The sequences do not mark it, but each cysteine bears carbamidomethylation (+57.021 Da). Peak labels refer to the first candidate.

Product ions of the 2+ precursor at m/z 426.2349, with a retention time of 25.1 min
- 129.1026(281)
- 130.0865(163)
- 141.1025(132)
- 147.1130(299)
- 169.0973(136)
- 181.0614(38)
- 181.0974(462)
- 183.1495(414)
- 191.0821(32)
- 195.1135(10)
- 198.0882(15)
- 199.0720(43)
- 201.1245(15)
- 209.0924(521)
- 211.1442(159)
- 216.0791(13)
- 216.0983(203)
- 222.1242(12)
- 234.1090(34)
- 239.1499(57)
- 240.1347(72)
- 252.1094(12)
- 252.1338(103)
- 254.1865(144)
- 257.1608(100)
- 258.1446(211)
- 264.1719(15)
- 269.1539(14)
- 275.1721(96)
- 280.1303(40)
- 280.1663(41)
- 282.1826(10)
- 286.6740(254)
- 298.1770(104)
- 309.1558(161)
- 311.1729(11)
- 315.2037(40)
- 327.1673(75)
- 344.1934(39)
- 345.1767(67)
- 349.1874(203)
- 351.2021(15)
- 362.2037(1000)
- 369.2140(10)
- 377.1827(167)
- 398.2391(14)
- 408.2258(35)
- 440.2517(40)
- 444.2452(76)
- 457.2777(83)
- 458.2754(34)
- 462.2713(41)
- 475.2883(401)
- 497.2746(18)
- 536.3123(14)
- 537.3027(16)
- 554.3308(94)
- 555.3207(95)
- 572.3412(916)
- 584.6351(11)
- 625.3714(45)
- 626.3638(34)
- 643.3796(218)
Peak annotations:
147.1130  y1
275.1721  y2
362.2037  y3
475.2883  y4
572.3412  y5
286.6740  y5(2+)
643.3796  y6
209.0924  b2
280.1303  b3
377.1827  b4
129.1026  y1-H2O
130.0865  y1-NH3
257.1608  y2-H2O
258.1446  y2-NH3
344.1934  y3-H2O
345.1767  y3-NH3
457.2777  y4-H2O
554.3308  y5-H2O
625.3714  y6-H2O
191.0821  b2-H2O
181.0974  a2
252.1338  a3
349.1874  a4
141.1025  int PA-CO
169.0973  int PA
183.1495  int PL-CO
198.0882  int SQ-H2O
201.1245  int LS
211.1442  int PL
216.0983  int SQ
280.1663  int PLS-H2O
282.1826  int APL
298.1770  int PLS
369.2140  int APLS
Leading candidate: [-17.0265]-QPAPLSQK (99%)
Formula: C38H62N10O12; Precursor mass error: +0.4 ppm; Bond coverage: 6 of 7; Species: Homo sapiens; Residues the ladder does not order: Q1-P2

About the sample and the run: Material from Homo sapiens was analysed. Digestion protease: trypsin. Fragment ions were generated by HCD.